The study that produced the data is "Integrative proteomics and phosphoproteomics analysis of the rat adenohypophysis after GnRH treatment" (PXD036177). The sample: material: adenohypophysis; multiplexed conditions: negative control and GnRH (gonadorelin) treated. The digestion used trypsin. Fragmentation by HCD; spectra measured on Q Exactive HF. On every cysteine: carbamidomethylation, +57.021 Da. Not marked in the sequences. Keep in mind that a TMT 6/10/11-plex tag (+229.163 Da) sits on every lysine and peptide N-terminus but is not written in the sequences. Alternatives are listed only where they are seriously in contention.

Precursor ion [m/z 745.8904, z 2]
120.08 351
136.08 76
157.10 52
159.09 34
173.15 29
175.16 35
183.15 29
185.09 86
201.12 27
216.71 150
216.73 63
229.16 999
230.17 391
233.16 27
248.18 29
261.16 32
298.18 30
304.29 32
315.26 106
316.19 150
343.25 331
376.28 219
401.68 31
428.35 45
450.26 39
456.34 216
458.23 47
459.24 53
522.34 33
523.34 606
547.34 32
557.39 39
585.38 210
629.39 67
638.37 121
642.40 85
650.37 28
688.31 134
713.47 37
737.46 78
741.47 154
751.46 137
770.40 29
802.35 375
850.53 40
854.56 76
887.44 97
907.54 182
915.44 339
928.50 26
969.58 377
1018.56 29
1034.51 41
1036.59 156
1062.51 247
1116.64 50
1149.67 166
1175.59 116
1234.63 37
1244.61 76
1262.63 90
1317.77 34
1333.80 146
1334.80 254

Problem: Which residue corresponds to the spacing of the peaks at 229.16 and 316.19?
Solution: The spacing of 87.03 matches serine (S), whose residue mass is 87.03.

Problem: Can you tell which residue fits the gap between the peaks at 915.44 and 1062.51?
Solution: The two peaks differ by 147.07; this matches phenylalanine (F), residue mass 147.07.

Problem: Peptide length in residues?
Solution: 11 residues.

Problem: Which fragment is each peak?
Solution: [(229.16, "y2"), (316.19, "y3"), (459.24, "b2"), (688.31, "b4"), (802.35, "b5"), (915.44, "b6"), (1062.51, "b7"), (1175.59, "b8"), (1262.63, "b9"), (298.18, "y3-H2O"), (1244.61, "b9-H2O"), (887.44, "a6"), (1034.51, "a7"), (1234.63, "a9"), (120.08, "immonium F"), (230.17, "intact tag")]

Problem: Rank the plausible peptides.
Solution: NDNDNIFLSPL (confident)

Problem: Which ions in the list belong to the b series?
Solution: b2, b4, b5, b6, b7, b8 and b9.

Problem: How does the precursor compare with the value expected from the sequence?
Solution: Error +3.1 ppm vs. calculated m/z 745.8881.